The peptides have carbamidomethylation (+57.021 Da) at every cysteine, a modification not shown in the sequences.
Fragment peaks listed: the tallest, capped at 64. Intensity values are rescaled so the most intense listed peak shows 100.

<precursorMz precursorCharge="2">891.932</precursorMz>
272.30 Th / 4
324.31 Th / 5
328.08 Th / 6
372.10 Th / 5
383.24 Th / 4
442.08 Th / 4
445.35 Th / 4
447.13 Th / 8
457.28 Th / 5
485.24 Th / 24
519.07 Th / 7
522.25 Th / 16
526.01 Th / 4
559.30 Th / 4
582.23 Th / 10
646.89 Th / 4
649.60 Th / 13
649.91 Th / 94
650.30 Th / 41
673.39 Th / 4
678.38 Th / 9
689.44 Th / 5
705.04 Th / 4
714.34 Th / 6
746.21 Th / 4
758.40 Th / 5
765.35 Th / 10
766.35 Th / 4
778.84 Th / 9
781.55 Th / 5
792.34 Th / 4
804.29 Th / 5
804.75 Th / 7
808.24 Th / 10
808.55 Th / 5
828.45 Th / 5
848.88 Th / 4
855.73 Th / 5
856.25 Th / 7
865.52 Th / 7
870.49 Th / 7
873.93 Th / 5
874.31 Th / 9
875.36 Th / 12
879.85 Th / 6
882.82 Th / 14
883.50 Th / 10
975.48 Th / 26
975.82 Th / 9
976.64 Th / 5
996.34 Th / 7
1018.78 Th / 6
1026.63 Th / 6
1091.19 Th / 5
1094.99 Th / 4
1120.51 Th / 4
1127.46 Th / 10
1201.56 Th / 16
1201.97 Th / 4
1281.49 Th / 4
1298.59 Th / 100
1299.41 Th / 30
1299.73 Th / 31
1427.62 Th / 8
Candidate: LLEEPPEPLSDDATEK, probable
Mods: none
Calculated mass: 1781.8571 Da
Neutral mass: 1781.849 Da
Order not shown by the fragments: P6-E7, P8-L9, D11-K16
Peaks accounted for:
mz,ion
457.28,a4
485.24,b4
582.23,b5
649.91,y12(2+)
678.38,y6
714.34,y13(2+)
765.35,y7
766.35,y7 iso1
778.84,y14(2+)
808.24,b7
882.82,p-H2O(2+)
975.48,y9
1201.56,y11
1281.49,y12-NH3
1298.59,y12
1299.41,y12 iso1
1427.62,y13

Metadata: Sample organism: Prymnesium parvum. The sample: strain: 12B1; material: lyophilized cell pellet; extract: tryptic peptides (urea/SDS lysate). Proteins were cut into peptides with trypsin. Note that the data were acquired on Orbitrap Fusion with CID fragmentation. Fragments were measured at unit resolution, so match them within 0.5 m/z.